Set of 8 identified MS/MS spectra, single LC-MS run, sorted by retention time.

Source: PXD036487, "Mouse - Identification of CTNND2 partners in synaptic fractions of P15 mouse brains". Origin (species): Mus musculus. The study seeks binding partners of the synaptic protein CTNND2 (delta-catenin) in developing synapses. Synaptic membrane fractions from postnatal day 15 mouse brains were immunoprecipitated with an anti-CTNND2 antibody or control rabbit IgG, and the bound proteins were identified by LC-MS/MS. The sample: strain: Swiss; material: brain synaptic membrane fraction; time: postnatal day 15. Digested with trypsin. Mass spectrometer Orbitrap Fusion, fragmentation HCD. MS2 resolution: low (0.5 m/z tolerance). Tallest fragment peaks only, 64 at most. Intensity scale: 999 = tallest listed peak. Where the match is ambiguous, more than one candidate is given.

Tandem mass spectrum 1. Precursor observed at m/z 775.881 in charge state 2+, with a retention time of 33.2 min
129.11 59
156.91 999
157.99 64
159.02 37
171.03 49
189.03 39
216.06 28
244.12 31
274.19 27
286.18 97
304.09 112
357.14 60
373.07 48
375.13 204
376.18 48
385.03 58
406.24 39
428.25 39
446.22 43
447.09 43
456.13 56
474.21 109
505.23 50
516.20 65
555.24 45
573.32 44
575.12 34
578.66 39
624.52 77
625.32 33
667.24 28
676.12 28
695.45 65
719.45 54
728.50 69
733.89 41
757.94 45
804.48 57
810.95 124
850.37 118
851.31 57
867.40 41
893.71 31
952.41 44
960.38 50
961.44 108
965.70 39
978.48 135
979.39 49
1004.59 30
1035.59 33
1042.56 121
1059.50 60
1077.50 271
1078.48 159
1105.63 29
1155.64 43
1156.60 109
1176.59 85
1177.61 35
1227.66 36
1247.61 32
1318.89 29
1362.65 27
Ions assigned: y4 406.24; y5 505.23; y8 850.37; y9 978.48; y10 1077.50; y11 1176.59; y12 1247.61; y13 1362.65; b2 189.03; b3 304.09; b4 375.13; b5 474.21; b6 573.32; y1-H2O 129.11; y2-H2O 216.06; y9-H2O 960.38; y9-NH3 961.44; y10-H2O 1059.50; b2-H2O 171.03; b3-H2O 286.18; b4-H2O 357.14; b5-H2O 456.13; b6-H2O 555.24; a5 446.22; b4 M+1 376.18; y8 M+1 851.31; y9 M+1 979.39; y10 M+1 1078.48; y11 M+1 1177.61
Call: TSDAVVQTEDVATSK, near certain
Order not fixed by the main ion series: T1-S2, T8-D10, A12-K15

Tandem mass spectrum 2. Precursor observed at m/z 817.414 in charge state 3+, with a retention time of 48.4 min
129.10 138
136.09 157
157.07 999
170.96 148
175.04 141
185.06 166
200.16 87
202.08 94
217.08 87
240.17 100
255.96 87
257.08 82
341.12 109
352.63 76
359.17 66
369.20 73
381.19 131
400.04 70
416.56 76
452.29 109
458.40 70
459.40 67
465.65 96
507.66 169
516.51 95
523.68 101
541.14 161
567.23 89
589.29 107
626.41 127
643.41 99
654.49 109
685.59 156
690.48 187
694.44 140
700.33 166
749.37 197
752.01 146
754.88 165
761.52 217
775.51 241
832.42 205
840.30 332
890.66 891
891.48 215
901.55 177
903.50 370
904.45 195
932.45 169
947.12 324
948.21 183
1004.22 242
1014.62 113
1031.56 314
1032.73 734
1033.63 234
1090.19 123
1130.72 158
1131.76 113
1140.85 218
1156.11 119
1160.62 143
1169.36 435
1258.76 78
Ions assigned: y5 589.29; y6 690.48; y7 761.52; y8 832.42; y9 903.50; y9²⁺ 452.29; y10 1031.56; y10²⁺ 516.51; y11 1130.72; y12 1258.76; y14²⁺ 775.51; y15²⁺ 840.30; y16²⁺ 890.66; y17²⁺ 947.12; y18²⁺ 1004.22; y19²⁺ 1032.73; y21²⁺ 1140.85; y22²⁺ 1169.36; b2 170.96; b9 901.55; y1-H2O 129.10; y10-NH3 1014.62; b3-H2O 240.17; b4-H2O 369.20; a4 359.17; a7 643.41; Y immonium 136.09; y9 M+1 904.45; y11 M+1 1131.76
Call: IGSEGNLTEYQQVQAAATSAQRK, near certain
Order not fixed by the main ion series: S3-E4, Y10-Q11, S19-K23

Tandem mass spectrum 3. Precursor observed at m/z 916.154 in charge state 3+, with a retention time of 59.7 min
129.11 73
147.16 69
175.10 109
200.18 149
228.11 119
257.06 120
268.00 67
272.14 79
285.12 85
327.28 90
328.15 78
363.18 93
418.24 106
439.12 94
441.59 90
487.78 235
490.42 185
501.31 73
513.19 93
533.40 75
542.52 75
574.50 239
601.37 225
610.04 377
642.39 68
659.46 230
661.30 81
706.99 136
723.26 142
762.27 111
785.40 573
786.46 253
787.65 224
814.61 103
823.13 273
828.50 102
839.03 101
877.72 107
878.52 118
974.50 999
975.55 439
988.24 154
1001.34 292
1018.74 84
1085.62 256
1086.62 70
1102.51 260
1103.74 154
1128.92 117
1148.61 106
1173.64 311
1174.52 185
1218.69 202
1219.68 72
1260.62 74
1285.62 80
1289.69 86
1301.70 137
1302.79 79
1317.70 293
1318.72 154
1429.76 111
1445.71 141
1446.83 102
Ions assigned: y1 147.16; y4 418.24; y9 974.50; y9²⁺ 487.78; y10 1102.51; y11 1173.64; y12 1301.70; y13 1429.76; b2 285.12; b6 785.40; b8²⁺ 490.42; b10²⁺ 574.50; b11 1218.69; b11²⁺ 610.04; b12 1317.70; b13 1445.71; b13²⁺ 723.26; b15²⁺ 823.13; b18²⁺ 1001.34; y1-H2O 129.11; y10-NH3 1085.62; b2-NH3 268.00; a4 501.31; y6 or b12²⁺ 659.46; b6 M+1 786.46; y9 M+1 975.55; y10-NH3 M+1 1086.62; y11 M+1 1174.52; b11 M+1 1219.68; y12 M+1 1302.79; b12 M+1 1318.72; b13 M+1 1446.83
Call: QRPFQQPPPAAVQQAQPMSQITGLK, near certain
Order not fixed by the main ion series: Q1-R2, P3-Q6, P9-A10, P17-M18, S19-I21, T22-L24

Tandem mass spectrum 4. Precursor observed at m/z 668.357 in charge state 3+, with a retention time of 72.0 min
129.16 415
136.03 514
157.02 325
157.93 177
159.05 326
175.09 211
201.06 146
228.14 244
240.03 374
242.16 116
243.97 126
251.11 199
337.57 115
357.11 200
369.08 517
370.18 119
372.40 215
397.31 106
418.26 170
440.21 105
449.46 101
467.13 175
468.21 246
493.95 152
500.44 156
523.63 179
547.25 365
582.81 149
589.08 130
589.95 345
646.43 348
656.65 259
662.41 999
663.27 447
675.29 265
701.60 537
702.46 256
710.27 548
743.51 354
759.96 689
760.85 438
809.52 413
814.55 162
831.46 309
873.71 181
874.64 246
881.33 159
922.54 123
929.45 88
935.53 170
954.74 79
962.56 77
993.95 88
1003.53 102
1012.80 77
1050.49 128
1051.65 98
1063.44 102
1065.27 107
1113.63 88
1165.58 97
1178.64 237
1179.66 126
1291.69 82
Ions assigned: y1 175.09; y3²⁺ 159.05; y4 418.26; y5 547.25; y6 675.29; y8 935.53; y9 1063.44; y10 1178.64; y10²⁺ 589.95; y11 1291.69; y11²⁺ 646.43; y12²⁺ 710.27; y13²⁺ 759.96; y14²⁺ 809.52; b2²⁺ 129.16; y1-H2O 157.02; y2-H2O 228.14; b2-NH3 240.03; b3-NH3 369.08; b4-H2O 467.13; b9-H2O 1050.49; y8²⁺ or b4-NH3 468.21; parent-H2O³⁺ 662.41; b3-NH3 M+1 370.18; b9-H2O M+1 1051.65; y10 M+1 1179.66
Call: QQEVVQIDQFLKETAAR, near certain
Order not fixed by the main ion series: F10-L11

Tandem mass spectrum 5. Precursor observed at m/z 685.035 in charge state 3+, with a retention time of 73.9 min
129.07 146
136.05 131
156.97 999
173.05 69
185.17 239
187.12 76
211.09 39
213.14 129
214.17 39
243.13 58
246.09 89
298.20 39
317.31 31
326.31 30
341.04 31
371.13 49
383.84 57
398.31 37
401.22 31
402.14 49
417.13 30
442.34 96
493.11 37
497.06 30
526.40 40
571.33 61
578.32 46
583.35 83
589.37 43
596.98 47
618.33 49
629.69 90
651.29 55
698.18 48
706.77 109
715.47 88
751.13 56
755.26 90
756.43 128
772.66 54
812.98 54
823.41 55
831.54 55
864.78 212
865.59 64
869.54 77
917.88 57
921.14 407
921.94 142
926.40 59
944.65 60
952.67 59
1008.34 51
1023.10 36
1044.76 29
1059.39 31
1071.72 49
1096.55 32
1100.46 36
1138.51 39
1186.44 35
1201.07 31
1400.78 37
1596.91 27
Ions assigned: y2 246.09; y4 442.34; y5 571.33; y10²⁺ 629.69; y12²⁺ 706.77; y15²⁺ 864.78; y16²⁺ 921.14; b2 213.14; b3 326.31; y1-H2O 129.07; a2 185.17; a3 298.20; Y immonium 136.05
Call: LVLNCVGPYRFYGEPVVK, very likely
Order not fixed by the main ion series: L1-V2, N4-V6, G7-P8, Y9-G13, P15-V16, V17-K18

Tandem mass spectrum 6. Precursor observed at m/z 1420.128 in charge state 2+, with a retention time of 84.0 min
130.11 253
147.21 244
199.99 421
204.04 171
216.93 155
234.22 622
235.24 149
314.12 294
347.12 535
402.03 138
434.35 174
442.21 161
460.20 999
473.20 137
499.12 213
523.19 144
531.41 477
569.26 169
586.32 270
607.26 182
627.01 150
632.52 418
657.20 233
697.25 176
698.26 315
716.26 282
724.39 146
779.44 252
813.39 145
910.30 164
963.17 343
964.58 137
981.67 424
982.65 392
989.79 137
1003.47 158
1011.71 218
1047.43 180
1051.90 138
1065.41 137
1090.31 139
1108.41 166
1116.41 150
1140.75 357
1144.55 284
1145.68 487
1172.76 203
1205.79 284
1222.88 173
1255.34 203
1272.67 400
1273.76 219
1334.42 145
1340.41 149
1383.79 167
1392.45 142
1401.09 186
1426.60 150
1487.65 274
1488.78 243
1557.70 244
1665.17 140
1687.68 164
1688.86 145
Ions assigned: y1 147.21; y2 234.22; y3 347.12; y5 531.41; y6 632.52; y7 779.44; y9 981.67; y10 1144.55; y12 1272.67; y14 1487.65; y16 1687.68; b11 1065.41; y1-NH3 130.11; y13-NH3 1383.79; b3-H2O 314.12; b4-H2O 442.21; b5-H2O 499.12; b6-H2O 586.32; b7-NH3 716.26; b11-H2O 1047.43; b14-H2O 1334.42; b4 or y4 460.20; b10 or y9-NH3 964.58; y12 M+1 1273.76; y14 M+1 1488.78; y16 M+1 1688.86
Call: EMAQGSESSGTSAESQGAYSDFTALLSK, near certain
Order not fixed by the main ion series: E1-T11, A13-E14, S15-Q16, G17-A18, S20-D21, A24-L25

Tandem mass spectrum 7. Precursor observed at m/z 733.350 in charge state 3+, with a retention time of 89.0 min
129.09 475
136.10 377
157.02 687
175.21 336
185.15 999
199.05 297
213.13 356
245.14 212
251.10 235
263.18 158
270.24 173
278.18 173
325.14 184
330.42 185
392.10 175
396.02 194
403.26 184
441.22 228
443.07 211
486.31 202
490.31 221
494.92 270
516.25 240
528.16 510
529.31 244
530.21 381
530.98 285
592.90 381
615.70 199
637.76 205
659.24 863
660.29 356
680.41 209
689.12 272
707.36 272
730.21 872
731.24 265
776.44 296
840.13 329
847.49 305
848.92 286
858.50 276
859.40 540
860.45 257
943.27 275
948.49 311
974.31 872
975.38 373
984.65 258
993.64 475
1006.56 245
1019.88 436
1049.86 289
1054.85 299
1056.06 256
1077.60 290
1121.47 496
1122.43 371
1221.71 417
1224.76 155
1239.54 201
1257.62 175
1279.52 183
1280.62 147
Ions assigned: y1 175.21; y2 278.18; y3 441.22; y4 528.16; y5 659.24; y6 730.21; y7 859.40; y8 974.31; y9 1121.47; y11 1279.52; y17²⁺ 943.27; y18²⁺ 993.64; y19²⁺ 1049.86; b2 213.13; b10 1006.56; b11 1077.60; b12 1224.76; y1-H2O 157.02; y15-H2O²⁺ 848.92; y18-H2O²⁺ 984.65; b10-H2O²⁺ 494.92; a2 185.15; Y immonium 136.10; y5 M+1 660.29; y6 M+1 731.24; y7 M+1 860.45; y8 M+1 975.38; y9 M+1 1122.43; y11 M+1 1280.62
Call: VLTAVHGIQSAFDEAMSYCR, near certain
Order not fixed by the main ion series: A4-Q9

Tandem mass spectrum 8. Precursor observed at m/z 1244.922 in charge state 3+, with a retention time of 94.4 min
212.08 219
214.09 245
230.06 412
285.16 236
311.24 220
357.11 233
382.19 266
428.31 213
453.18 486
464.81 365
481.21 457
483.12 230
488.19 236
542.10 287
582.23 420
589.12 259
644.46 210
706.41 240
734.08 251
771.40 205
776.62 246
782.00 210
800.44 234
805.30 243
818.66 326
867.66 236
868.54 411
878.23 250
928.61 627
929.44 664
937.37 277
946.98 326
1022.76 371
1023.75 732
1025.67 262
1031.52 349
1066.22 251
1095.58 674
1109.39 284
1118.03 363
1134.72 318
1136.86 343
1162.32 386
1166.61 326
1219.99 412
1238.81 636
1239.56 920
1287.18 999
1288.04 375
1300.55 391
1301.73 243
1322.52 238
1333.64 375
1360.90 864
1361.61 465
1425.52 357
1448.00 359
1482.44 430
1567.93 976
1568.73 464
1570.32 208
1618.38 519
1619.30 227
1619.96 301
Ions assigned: y8 937.37; y10 1095.58; y21²⁺ 1136.86; y24²⁺ 1287.18; y25²⁺ 1360.90; y26²⁺ 1425.52; y29²⁺ 1567.93; y30²⁺ 1618.38; b3 214.09; b9 771.40; y7-H2O 805.30; b4-NH3 311.24; a5 357.11
Call: GGVNGLTGDLEFGENGGNPNVHFEILGTNYGEELGR, very likely
Order not fixed by the main ion series: G1-V3, N4-L6, G8-D9, G13-N15, G16-L26, G27-T28, N29-R36